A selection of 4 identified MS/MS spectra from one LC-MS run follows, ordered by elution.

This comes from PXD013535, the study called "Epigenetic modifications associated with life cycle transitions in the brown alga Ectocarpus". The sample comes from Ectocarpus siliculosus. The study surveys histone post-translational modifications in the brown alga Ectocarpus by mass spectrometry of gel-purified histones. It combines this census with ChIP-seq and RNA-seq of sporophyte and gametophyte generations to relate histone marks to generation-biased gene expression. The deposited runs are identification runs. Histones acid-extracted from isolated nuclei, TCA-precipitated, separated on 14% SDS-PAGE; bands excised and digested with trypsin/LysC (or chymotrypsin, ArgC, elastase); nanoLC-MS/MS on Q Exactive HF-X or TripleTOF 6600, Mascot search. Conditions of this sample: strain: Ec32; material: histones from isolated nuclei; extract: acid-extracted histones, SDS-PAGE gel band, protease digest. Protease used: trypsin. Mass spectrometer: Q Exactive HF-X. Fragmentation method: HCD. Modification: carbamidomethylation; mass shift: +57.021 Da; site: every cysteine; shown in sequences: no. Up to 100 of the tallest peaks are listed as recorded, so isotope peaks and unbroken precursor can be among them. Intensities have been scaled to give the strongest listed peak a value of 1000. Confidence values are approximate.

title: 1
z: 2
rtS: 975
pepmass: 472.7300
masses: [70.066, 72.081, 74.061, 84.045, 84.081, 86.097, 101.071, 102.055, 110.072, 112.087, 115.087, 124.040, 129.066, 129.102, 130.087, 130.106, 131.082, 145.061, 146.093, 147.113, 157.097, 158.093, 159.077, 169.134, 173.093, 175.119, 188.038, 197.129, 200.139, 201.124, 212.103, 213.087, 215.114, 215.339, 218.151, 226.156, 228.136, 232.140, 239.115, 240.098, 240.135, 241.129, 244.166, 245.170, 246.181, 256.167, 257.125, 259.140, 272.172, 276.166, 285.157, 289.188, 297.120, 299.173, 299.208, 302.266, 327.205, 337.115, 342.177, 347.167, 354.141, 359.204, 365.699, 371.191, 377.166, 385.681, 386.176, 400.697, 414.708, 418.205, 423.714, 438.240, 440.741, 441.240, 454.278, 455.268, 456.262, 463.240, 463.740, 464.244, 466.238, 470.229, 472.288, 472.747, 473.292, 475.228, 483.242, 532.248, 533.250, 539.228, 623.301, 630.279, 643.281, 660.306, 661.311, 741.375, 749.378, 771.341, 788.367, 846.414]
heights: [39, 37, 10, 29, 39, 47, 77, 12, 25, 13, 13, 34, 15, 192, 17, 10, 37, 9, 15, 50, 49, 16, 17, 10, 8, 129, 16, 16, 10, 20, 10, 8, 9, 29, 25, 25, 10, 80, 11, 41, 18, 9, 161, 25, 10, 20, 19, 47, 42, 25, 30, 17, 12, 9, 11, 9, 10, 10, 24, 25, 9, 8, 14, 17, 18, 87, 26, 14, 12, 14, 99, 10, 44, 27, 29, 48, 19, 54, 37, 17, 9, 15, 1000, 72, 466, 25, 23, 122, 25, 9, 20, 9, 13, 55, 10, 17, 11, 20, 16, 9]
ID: GVQQGGADGR (confidence 99%)
Modified residues: none
Order taken from the database: G1-V2
Assigned peaks: 72.081: imm(V); 84.045: imm(Q-NH3); 101.071: imm(Q); 112.087: imm(R-NH3); 129.102: a2; 130.106: a2 iso1; 157.097: b2; 158.093: y1-NH3; 175.119: y1; 215.114: y2-NH3; 232.140: y2; 285.157: b3; 347.167: y3; 385.681: y8-H2O++; 386.176: y8-NH3++; 418.205: y4; 470.229: b5; 475.228: y5; 532.248: y6; 533.250: y6 iso1; 643.281: y7-NH3; 660.306: y7; 661.311: y7 iso1; 771.341: y8-NH3; 788.367: y8

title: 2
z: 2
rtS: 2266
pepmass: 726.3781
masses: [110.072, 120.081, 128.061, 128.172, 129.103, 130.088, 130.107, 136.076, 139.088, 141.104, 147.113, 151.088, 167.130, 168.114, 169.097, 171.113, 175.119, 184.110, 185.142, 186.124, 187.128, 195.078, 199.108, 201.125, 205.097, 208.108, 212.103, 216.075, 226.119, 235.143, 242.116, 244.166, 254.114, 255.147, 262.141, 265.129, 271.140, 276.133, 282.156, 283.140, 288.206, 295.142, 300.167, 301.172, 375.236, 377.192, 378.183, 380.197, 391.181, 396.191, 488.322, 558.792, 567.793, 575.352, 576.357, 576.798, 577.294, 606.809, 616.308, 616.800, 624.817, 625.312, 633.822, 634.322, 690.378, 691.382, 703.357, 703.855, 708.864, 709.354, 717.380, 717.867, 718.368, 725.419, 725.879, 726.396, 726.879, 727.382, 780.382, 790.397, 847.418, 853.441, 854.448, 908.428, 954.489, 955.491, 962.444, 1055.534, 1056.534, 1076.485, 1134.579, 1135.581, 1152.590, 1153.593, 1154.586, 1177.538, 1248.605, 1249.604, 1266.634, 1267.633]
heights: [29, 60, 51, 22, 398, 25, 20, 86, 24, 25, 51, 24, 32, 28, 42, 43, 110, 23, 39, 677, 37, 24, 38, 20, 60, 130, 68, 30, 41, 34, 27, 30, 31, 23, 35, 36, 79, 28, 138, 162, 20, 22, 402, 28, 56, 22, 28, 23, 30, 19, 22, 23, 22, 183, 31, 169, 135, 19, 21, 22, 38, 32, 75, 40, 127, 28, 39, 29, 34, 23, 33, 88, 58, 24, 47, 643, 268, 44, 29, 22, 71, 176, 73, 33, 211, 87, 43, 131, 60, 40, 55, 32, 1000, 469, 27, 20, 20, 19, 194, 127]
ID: GKNPTTYDSLSIR (confidence 99%)
Modified residues: none
Order taken from the database: G1-K2
Assigned peaks: 136.076: imm(Y); 168.114: b2-H2O; 169.097: b2-NH3; 171.113: int PT-CO; 175.119: y1; 184.110: int NP-CO; 186.124: b2; 187.128: b2 iso1; 199.108: int PT; 201.125: int SL; 212.103: int NP; 282.156: b3-H2O; 283.140: b3-NH3; 288.206: y2; 300.167: b3; 301.172: b3 iso1; 375.236: y3; 380.197: b4-NH3; 488.322: y4; 567.793: y10-H2O++; 575.352: y5; 576.357: y5 iso1; 576.798: y10++; 624.817: y11-H2O++; 633.822: y11++; 634.322: y11++ iso1; 690.378: y6; 691.382: y6 iso1; 717.380: p-H2O++; 717.867: p-NH3++; 718.368: p-NH3++ iso1; 853.441: y7; 854.448: y7 iso1; 954.489: y8; 955.491: y8 iso1; 1055.534: y9; 1056.534: y9 iso1; 1134.579: y10-H2O; 1135.581: y10-H2O iso1; 1152.590: y10; 1153.593: y10 iso1; 1154.586: y10 iso2; 1266.634: y11; 1267.633: y11 iso1

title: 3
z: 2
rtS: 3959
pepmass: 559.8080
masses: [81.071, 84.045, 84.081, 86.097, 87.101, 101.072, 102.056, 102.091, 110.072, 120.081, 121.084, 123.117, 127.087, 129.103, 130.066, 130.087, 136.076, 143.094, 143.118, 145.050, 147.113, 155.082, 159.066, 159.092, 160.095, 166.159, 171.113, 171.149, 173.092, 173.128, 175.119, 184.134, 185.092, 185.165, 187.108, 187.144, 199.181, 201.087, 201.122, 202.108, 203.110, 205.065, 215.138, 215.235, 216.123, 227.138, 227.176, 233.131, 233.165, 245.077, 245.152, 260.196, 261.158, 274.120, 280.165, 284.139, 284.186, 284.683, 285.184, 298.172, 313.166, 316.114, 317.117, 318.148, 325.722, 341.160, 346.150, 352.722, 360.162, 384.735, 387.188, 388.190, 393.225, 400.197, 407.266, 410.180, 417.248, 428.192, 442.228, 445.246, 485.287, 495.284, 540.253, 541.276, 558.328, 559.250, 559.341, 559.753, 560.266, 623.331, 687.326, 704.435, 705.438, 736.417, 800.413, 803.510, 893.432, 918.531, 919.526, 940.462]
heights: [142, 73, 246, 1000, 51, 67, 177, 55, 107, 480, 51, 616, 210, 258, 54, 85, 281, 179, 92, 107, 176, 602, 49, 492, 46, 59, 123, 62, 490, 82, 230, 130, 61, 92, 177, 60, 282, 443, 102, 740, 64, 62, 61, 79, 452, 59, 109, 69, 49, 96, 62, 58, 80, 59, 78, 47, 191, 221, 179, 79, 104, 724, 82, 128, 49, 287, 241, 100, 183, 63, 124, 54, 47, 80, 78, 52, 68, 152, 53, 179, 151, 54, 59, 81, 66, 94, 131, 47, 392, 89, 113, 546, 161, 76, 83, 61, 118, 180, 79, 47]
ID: AEDVPSLFIK (confidence 99%)
Modified residues: none
Order taken from the database: A1-E2, P5-L7
Assigned peaks: 84.045: imm(E-H2O); 84.081: imm(K-NH3); 86.097: imm(L/I); 87.101: imm(L/I) iso1; 102.056: imm(E); 120.081: imm(F); 121.084: imm(F) iso1; 129.103: y1-H2O; 130.087: y1-NH3; 147.113: y1; 173.092: a2; 201.087: b2; 260.196: y2; 316.114: b3; 317.117: b3 iso1; 352.722: y6++; 407.266: y3; 445.246: int PSLF; 558.328: int PSLFI; 704.435: y6; 705.438: y6 iso1; 803.510: y7; 918.531: y8

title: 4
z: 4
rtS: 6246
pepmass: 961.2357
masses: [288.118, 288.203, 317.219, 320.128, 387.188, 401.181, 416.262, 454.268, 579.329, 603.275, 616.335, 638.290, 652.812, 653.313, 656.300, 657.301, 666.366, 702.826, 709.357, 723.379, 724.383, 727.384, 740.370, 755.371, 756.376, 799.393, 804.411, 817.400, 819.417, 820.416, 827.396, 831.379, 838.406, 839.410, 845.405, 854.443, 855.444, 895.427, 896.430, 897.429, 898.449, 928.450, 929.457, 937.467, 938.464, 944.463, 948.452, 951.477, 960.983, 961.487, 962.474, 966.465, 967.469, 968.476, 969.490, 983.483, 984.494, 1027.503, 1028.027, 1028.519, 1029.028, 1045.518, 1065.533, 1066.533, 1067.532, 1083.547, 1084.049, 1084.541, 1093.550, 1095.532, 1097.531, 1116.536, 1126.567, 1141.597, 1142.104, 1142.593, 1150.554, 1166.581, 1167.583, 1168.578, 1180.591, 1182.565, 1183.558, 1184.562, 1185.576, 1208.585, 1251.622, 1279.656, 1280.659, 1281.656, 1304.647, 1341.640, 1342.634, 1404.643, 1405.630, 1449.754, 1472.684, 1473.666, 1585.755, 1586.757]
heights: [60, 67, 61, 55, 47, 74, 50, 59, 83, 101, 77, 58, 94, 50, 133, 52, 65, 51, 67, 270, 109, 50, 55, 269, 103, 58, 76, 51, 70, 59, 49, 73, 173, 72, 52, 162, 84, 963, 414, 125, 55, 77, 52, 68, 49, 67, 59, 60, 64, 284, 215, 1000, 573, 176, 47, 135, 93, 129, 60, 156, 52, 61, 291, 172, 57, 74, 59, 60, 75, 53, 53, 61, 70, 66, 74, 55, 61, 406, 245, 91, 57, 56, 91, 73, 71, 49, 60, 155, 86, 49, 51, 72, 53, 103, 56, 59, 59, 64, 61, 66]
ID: TAM[+15.9949]IGITGM[+15.9949]YFQTLVQGQGILHQLGEAFSTPDSVAK (confidence 90%)
Modified residues: oxidation on M3 and oxidation on M9
Order taken from the database: T1-M3, I4-L14, V15-Q16, G17-L21, H22-L24, G25-A27, S29-T30, P31-S33, V34-K36
Assigned peaks: 317.219: y3; 320.128: b3; 616.335: y6; 652.812: y13-NH3++; 653.313: y13-NH3++ iso1; 804.411: y8; 898.449: y17-NH3++; 951.477: y9; 1028.027: y20++; 1083.547: y21-NH3++; 1084.049: y21-NH3++ iso1; 1141.597: y22++; 1142.104: y22++ iso1; 1208.585: y12; 1304.647: y13-NH3; 1586.757: y15